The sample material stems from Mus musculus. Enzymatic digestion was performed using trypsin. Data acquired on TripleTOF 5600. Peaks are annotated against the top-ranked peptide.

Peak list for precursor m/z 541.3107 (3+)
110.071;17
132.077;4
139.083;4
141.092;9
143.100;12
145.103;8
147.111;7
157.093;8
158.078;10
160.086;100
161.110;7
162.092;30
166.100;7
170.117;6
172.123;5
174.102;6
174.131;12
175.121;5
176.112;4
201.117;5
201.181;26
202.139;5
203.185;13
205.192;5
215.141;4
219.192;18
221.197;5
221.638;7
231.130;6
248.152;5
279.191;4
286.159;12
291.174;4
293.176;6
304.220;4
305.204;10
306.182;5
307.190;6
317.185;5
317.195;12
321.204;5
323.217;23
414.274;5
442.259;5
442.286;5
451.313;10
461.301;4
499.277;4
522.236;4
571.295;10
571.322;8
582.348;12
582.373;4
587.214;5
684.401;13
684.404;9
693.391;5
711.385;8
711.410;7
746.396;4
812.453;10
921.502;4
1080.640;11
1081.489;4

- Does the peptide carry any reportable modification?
  Yes. Mods: an iTRAQ 8-plex tag on the N-terminus and an iTRAQ 8-plex tag on K8.

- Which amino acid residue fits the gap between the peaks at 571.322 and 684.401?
  Delta = 113.079; match: leucine or isoleucine (L/I) (residue mass 113.084).

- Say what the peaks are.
  451.31: y1 +K(+304.21), 582.35: y2 +M, 711.41: y3 +E, 221.64: b1²⁺ +(+304.21)-H, 571.32: b2 +E, 286.16: b2²⁺, 684.40: b3 +L, 812.45: b4 +Q, 693.39: y3-H2O, 921.50: y5-NH3, 414.27: a1, 110.07: imm H

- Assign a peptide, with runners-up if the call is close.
  (+304.21)-HELQVEMK(+304.21)
Chance of being right: 99%

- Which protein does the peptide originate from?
  Protein diaphanous homolog 1 (Diaph1, O08808), residues 487 to 494.

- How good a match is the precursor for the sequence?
  The calculated value is m/z 541.3112, and the resulting error is -1.0 ppm.

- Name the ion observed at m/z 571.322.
  m/z 571.322: b2, the first 2 residues (HE), charge 1+.

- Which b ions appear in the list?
  b1, b2, b3 and b4.